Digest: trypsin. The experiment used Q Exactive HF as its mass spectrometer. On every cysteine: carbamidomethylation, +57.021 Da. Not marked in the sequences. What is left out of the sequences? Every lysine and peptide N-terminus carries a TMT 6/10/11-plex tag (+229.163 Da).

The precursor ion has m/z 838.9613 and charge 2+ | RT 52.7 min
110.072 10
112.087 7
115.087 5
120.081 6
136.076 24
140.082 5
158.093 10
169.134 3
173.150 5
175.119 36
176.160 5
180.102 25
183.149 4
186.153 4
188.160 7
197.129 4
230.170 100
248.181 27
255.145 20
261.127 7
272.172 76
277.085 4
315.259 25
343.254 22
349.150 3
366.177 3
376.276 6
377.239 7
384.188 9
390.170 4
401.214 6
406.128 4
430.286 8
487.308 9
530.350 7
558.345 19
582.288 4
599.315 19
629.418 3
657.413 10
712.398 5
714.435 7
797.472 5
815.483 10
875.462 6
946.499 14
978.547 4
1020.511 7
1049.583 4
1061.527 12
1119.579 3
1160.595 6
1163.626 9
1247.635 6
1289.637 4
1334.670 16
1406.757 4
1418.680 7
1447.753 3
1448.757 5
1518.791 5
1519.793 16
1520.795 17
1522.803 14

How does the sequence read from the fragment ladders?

The 2+ precursor at m/z 838.9613 corresponds to a neutral mass of 1675.908 Da.

y ions, from the C-terminus, starting at water plus a proton (19.018):
y1 175.119: +156.101 = R
y2 272.172: +97.053 = P
y3 401.214: +129.042 = E
y(n) 1020.511: +619.297 = a stretch that the mass alone does not identify
y(n) 1119.579: +99.068 = V
y(n) 1247.635: +128.056 = a gap that could be Q, or A + G
y(n) 1334.670: +87.035 = S
Final y -> MH+: 342.25 = L/I with the terminal +229.16

Series: b; read from: N-terminus; start: a proton (1.007):
b1 343.254: +342.247 = L/I with the terminal +229.16
b2 430.286: +87.032 = S
b3 487.308: +57.022 = G
b4 558.345: +71.037 = A
b5 657.413: +99.068 = V
b6 714.435: +57.022 = G
b7 815.483: +101.048 = T
b8 978.547: +163.064 = Y
b9 1049.583: +71.036 = A
b10 1163.626: +114.043 = N

Given the precursor mass, the b ion at 1163.626 and the y ion at 401.214 break bonds that are 113.08 apart: L/I

Match = ISGAVGTYANIEPR, mass (calc.) = 1675.910 Da. The masses do not tell L from I, so that choice is not read from the ladders.

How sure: confident
Interpreted peaks: 112.087 (Imm-R-NH3), 136.076 (Imm-Y), 158.093 (y1-NH3+), 175.119 (y1+), 230.170 (tag ion), 255.145 (y2-NH3+), 272.172 (y2+), 315.259 (a1+), 343.254 (b1+), 349.150 (int. YAN), 384.188 (y3-NH3+), 401.214 (y3+), 430.286 (b2+), 487.308 (b3+), 530.350 (a4+), 558.345 (b4+), 629.418 (a5+), 657.413 (b5+), 714.435 (b6+), 797.472 (b7-H2O+), 815.483 (b7+), 978.547 (b8+), 1020.511 (y9+), 1049.583 (b9+), 1119.579 (y10+), 1163.626 (b10+), 1247.635 (y12+), 1334.670 (y13+)